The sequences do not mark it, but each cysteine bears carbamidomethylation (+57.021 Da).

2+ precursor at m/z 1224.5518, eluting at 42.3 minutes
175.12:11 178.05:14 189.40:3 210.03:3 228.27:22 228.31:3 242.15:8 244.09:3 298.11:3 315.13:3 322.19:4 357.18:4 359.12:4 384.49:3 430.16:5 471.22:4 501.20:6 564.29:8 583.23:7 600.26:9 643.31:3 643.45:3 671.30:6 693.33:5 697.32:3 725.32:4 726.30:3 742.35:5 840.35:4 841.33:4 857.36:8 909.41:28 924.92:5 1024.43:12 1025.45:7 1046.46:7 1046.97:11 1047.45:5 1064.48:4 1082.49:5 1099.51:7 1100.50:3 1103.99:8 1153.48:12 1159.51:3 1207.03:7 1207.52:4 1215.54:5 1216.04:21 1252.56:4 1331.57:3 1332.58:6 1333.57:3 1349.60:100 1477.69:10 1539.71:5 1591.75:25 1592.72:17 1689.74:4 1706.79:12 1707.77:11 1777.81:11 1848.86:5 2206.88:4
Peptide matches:
1) LQDNEAADNKPVEDSEENQFR, probability 99%
Mods: none | Molecular formula: C100H154N30O42 | Calculated monoisotopic mass: 2447.0837 Da | Explained intensity: 76% | Bond coverage: 17 of 20 | Measured neutral mass: 2447.089 Da | Cleavage: one end was not made by the enzyme | Residues the ladder does not order: L1-Q2, S15-E16, N18-Q19
Labelled peaks:
- y1, 175.12
- b2, 242.15
- int. QD, 244.09
- int. NEA, 315.13
- y2, 322.19
- b3, 357.18
- int. DNE, 359.12
- int. DNEA, 430.16
- b4, 471.22
- int. EENQ, 501.20
- y4, 564.29
- b5-NH3, 583.23
- b5, 600.26
- b6, 671.30
- y5, 693.33
- b7-NH3, 725.32
- b7, 742.35
- b8-NH3, 840.35
- b8, 857.36
- y7, 909.41
- y16 2+, 924.92
- y8, 1024.43
- y18 2+, 1046.46
- y18 2+ isotope, 1046.97
- b10-NH3, 1082.49
- b10, 1099.51
- y19 2+, 1103.99
- y9, 1153.48
- y20-NH3 2+, 1159.51
- precursor-H2O 2+, 1215.54
- precursor-NH3 2+, 1216.04
- y10, 1252.56
- y11-H2O, 1331.57
- y11-NH3, 1332.58
- y11, 1349.60
- y12, 1477.69
- b14, 1539.71
- y13, 1591.75
- y14-NH3, 1689.74
- y14, 1706.79
- y15, 1777.81
- y16, 1848.86

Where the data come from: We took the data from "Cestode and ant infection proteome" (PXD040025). The sample analysed here came from Temnothorax nylanderi. Digested with trypsin. Which instrument and fragmentation? Q Exactive HF and HCD.